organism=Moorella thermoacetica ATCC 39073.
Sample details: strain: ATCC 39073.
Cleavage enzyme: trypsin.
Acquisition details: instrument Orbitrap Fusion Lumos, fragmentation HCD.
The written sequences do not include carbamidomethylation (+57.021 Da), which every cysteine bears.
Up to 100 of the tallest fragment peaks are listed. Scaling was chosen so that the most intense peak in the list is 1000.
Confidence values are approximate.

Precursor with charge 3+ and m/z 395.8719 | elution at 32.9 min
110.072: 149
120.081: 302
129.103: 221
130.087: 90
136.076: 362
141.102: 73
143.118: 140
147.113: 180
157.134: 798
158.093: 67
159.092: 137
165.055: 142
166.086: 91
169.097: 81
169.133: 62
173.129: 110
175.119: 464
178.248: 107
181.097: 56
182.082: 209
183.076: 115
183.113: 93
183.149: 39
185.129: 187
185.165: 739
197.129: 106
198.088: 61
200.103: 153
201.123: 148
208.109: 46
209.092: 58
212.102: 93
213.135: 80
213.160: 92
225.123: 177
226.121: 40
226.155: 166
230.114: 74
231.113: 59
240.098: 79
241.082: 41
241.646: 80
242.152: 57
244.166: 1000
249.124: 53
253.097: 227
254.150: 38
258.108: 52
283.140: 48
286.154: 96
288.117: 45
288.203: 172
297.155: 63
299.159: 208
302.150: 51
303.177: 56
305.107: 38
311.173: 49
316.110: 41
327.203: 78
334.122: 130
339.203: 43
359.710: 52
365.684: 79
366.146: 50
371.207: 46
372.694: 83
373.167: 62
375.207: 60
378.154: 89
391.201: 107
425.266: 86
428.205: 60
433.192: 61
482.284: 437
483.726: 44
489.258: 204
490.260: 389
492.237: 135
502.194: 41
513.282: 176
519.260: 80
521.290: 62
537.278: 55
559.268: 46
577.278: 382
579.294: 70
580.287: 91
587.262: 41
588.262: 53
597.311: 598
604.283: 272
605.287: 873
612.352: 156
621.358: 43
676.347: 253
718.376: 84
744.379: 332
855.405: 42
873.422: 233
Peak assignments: 175.119 y1, 288.203 y2, 425.266 y3, 213.135 y3(2+), 482.284 y4, 241.646 y4(2+), 597.311 y5, 299.159 y5(2+), 744.379 y6, 372.694 y6(2+), 873.422 y7, 185.129 b2, 158.093 y1-NH3, 580.287 y5-NH3, 855.405 y7-H2O, 428.205 y7-H2O(2+), 492.237 y8-H2O(2+), 157.134 a2, 110.072 H immonium, 120.081 F immonium
Peptide call: LAQEFN[Deamidated]GHLR, probability 0.99
PTMs: deamidation on N6
Chemical formula: C52H80N16O16
Monoisotopic mass: 1184.5938 Da
Bond coverage: 8 of 9
Neutral mass: 1184.594 Da